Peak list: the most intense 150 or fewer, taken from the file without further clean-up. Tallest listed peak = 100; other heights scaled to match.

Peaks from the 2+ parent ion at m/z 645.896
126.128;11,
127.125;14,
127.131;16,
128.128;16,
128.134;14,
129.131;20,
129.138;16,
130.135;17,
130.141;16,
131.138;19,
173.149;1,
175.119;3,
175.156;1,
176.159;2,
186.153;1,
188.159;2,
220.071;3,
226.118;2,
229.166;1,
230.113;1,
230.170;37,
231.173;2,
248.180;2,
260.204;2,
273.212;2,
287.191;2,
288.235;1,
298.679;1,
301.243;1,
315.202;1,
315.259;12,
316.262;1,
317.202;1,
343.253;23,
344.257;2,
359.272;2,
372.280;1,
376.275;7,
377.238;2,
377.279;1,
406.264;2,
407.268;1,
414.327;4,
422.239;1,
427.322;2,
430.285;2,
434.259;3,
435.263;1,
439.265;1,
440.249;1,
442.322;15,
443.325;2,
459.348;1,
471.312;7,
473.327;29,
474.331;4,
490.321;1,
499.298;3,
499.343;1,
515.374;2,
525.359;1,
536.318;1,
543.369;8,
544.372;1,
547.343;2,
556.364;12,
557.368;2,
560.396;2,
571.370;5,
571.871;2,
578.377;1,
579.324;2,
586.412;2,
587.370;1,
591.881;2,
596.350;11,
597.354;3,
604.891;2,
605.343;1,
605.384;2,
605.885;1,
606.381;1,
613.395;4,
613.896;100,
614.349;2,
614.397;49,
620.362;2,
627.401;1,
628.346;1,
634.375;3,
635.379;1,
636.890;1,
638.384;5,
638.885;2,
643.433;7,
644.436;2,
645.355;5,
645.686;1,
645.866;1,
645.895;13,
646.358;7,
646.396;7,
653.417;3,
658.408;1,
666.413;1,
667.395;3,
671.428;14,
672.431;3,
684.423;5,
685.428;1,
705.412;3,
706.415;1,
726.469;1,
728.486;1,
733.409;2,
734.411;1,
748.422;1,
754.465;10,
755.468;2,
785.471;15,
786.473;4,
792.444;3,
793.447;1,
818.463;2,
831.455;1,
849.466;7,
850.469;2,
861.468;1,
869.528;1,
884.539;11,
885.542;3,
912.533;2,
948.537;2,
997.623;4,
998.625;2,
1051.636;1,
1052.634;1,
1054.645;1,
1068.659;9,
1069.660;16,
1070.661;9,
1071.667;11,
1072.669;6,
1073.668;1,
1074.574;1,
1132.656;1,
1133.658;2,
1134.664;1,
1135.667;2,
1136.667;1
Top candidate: [TMT6plex]-LVTQM[Oxidation]PK[TMT6plex] [0.99]
Mods: a TMT 6/10/11-plex tag on the N-terminus, oxidation on M5 and a TMT 6/10/11-plex tag on K7 | Chemical formula: C52[13C]8H105N11[15N]2O15S | Theoretical neutral mass: 1289.7783 Da | Intensity explained: 73% | From protein: GH20621p (Jhbp13, Q9VK12) | Protein positions: 117-123 | Order taken from the database: none
Labelled peaks: 126.128 -> tag reporter, 127.125 -> tag reporter, 127.131 -> tag reporter, 128.128 -> tag reporter, 128.134 -> tag reporter, 129.131 -> tag reporter, 129.138 -> tag reporter, 130.135 -> tag reporter, 130.141 -> tag reporter, 131.138 -> tag reporter, 230.170 -> tag ion, 231.173 -> tag ion iso1, 315.259 -> a1, 316.262 -> a1 iso1, 343.253 -> b1, 344.257 -> b1 iso1, 376.275 -> y1, 377.279 -> y1 iso1, 414.327 -> a2, 442.322 -> b2, 443.325 -> b2 iso1, 473.327 -> y2, 474.331 -> y2 iso1, 515.374 -> a3, 525.359 -> b3-H2O, 543.369 -> b3, 544.372 -> b3 iso1, 556.364 -> y3-CH4SO, 557.368 -> y3-CH4SO iso1, 613.896 -> p-CH4SO++, 614.397 -> p-CH4SO++ iso1, 620.362 -> y3, 636.890 -> p-H2O++, 643.433 -> a4, 644.436 -> a4 iso1, 645.895 -> p++, 646.396 -> p++ iso1, 653.417 -> b4-H2O, 671.428 -> b4, 672.431 -> b4 iso1, 684.423 -> y4-CH4SO, 685.428 -> y4-CH4SO iso1, 748.422 -> y4, 754.465 -> b5-CH4SO, 755.468 -> b5-CH4SO iso1, 785.471 -> y5-CH4SO, 786.473 -> y5-CH4SO iso1, 818.463 -> b5, 831.455 -> y5-H2O, 849.466 -> y5, 850.469 -> y5 iso1, 884.539 -> y6-CH4SO, 885.542 -> y6-CH4SO iso1, 948.537 -> y6

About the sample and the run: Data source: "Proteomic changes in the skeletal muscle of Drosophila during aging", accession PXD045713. Species: Drosophila melanogaster. The sample: run type: fraction series; strain: w1118; material: thorax (skeletal muscle), male; mixed conditions: age 1 week and 8 weeks; fraction: 3. Cleaved with trypsin. Acquisition details: instrument Orbitrap Fusion, fragmentation HCD.